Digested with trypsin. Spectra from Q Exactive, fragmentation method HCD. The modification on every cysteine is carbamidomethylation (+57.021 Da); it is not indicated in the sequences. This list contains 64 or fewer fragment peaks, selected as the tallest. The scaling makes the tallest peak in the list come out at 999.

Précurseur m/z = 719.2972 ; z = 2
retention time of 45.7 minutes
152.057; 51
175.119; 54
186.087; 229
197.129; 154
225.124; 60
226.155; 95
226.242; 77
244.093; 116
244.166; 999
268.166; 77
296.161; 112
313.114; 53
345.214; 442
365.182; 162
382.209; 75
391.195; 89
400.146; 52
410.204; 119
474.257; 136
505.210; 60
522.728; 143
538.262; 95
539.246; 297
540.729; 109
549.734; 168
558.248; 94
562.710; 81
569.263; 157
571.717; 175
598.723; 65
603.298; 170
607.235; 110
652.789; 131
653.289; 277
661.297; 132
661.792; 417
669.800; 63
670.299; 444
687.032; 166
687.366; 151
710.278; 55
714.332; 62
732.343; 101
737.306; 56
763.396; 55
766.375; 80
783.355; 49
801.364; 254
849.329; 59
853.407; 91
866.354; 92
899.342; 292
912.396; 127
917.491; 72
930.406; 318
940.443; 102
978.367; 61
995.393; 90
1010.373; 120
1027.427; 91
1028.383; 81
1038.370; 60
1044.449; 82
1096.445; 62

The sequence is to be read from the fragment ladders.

The precursor m/z of 719.2972 at charge 2+ translates to a neutral mass of 1436.580 Da.

The y ions, taken from the C-terminus, build up from water plus a proton (19.018):
y2 244.166: +225.148 = possibly K + P
y3 345.214: +101.048 = T
y4 474.257: +129.043 = E
y5 603.298: +129.041 = E
y6 732.343: +129.045 = E
y7 899.342: +166.999 = S(+79.97)
y8 1028.383: +129.041 = E
Subtract the last y ion from the whole peptide (MH+): 409.20 = an unassigned stretch

b series (read from the N-terminus; start 1.007, a proton):
b ion 225.124: +224.117 = an unassigned stretch
b ion 296.161: +71.037 = A
b ion 410.204: +114.043 = N
b ion 539.246: +129.042 = E

From these steps alone: [224.117 Da]ANES[Phospho]EEET[225.148 Da].

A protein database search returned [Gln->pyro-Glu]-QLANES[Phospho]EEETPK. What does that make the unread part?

[Gln->pyro-Glu]-QL accounts for the 224.117 gap (calc. 224.116).
PK accounts for the 225.148 gap (calc. 225.148).
Calculated mass 1436.571 Da; observed 1436.580 Da.

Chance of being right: 99%
Fragment matches: 244.166 (y2); 345.214 (y3); 474.257 (y4); 603.298 (y5); 732.343 (y6); 899.342 (y7); 1028.383 (y8); 571.717 (y9^2+); 607.235 (y10^2+); 225.124 (b2); 296.161 (b3); 410.204 (b4); 539.246 (b5); 226.155 (y2-18); 714.332 (y6-18); 801.364 (y7-98); 930.406 (y8-98); 1010.373 (y8-18); 1044.449 (y9-98); 522.728 (y9-98^2+); 562.710 (y9-18^2+); 558.248 (y10-98^2+); 598.723 (y10-17^2+); 737.306 (b7-98); 866.354 (b8-98); 995.393 (b9-98); 1096.445 (b10-98); 197.129 (a2); 268.166 (a3); 382.209 (a4); 670.299 (prec-98^2+); 186.087 (AN internal); 244.093 (NE internal)